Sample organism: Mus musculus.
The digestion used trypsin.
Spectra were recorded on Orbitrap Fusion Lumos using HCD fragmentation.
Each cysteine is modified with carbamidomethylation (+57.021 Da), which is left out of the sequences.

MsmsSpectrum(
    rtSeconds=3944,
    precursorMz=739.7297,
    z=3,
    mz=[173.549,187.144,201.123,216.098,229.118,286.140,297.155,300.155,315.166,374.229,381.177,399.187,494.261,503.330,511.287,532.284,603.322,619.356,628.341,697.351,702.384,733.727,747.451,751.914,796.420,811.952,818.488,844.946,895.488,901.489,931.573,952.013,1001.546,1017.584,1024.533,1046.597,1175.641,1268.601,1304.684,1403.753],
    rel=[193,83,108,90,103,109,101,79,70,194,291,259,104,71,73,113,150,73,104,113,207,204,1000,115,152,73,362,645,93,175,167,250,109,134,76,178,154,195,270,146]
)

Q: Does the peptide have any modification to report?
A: No.

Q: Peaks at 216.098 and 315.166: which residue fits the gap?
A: Measured gap 99.068 versus residue mass 99.068: a match to valine (V).

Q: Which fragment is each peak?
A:
m/z 747.451: y6
m/z 844.946: y15 2+
m/z 818.488: y7
m/z 1304.684: y11
m/z 399.187: b4-NH3
m/z 952.013: y17 2+
m/z 702.384: y12 2+
m/z 733.727: prec-H2O 3+
m/z 1268.601: b12-H2O
m/z 374.229: y6 2+
m/z 1046.597: y9
m/z 901.489: y16 2+
m/z 931.573: y8
m/z 1175.641: y10
m/z 796.420: b8-H2O
m/z 1403.753: y12
m/z 751.914: y13 2+
m/z 697.351: b7-H2O
m/z 286.140: internal GEV
m/z 1001.546: y18 2+
m/z 201.123: internal VT
m/z 229.118: internal EV
m/z 297.155: b3-H2O
m/z 895.488: b9-H2O
m/z 216.098: b2
m/z 300.155: internal IGE
m/z 1024.533: b10-H2O
m/z 511.287: b5-H2O
m/z 503.330: y4
m/z 315.166: b3

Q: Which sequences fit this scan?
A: QSVTIGEVVEEDLAPFSLRK
Match confidence: 99%

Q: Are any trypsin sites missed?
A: 1, namely after R19.

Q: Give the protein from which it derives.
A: E3 ubiquitin-protein ligase RNF213 (Rnf213, E9Q555), residues 2238 to 2257.